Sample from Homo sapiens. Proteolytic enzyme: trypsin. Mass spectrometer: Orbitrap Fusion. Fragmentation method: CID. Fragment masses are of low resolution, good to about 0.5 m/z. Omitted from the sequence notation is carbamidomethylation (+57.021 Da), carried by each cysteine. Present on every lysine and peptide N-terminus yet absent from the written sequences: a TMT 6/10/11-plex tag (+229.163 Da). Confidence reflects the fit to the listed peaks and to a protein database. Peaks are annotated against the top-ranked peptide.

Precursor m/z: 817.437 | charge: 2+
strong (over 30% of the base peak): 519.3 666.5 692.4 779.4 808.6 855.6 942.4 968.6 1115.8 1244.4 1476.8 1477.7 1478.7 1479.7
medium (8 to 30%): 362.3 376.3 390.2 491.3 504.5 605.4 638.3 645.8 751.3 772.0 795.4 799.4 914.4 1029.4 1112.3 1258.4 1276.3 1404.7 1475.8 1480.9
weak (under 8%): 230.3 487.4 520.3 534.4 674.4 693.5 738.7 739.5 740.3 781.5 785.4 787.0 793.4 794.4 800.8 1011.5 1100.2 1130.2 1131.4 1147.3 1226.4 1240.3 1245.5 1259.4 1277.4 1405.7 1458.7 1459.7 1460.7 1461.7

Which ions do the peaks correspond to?
y1 (376.3), y2 (504.5), y3 (605.4), y4 (692.4), y5 (855.6), y6 (968.6), y7 (1115.8), y8 (1244.4), b1 (390.2), b2 (519.3), b3 (666.5), b4 (779.4), b5 (942.4), b6 (1029.4), y2-NH3 (487.4), y4-H2O (674.4), b6-H2O (1011.5), a1 (362.3), a2 (491.3), a3 (638.3), prec-H2O++ (808.6), b2 isotope (520.3), y4 isotope (693.5), y8 isotope (1245.5)

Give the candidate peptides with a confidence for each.
CEFIYSTQK - near certain, 99%

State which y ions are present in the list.
y1, y2, y3, y4, y5, y6, y7 and y8.